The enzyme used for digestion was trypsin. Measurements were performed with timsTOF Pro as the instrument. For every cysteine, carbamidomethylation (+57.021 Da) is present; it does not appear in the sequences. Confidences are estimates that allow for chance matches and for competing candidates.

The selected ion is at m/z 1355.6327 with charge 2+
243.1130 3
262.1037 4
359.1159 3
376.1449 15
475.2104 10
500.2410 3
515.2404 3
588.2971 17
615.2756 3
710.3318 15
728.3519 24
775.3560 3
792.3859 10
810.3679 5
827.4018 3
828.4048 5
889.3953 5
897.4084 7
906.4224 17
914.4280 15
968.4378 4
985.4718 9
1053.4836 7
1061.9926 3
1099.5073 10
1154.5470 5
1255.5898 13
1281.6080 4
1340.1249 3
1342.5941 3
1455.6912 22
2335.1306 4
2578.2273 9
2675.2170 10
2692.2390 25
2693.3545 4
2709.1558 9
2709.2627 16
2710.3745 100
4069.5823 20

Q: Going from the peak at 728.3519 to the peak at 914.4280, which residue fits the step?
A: Spacing 186.0761 -> tryptophan (W), residue mass 186.0793.

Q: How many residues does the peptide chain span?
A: 24 residues in total.

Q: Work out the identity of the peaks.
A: 262.1037 [y2], 376.1449 [y3], 475.2104 [y4], 588.2971 [y5], 792.3859 [y7], 906.4224 [y8], 1053.4836 [y9], 1154.5470 [y10], 1255.5898 [y11], 515.2404 [b5], 728.3519 [b7], 914.4280 [b8], 985.4718 [b9], 1099.5073 [b10], 1342.5941 [b12], 1455.6912 [b13], 2335.1306 [b21], 359.1159 [y3-NH3], 775.3560 [y7-NH3], 889.3953 [y8-NH3], 897.4084 [b8-NH3], 968.4378 [b9-NH3]

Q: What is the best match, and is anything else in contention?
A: LDANTNVWANNEITTFNGFLVNQD [confident]

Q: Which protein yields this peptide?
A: Cerebellin-1-like (LOC116053270, A0A8C9X4C0, Sander lucioperca), residues 193 to 216.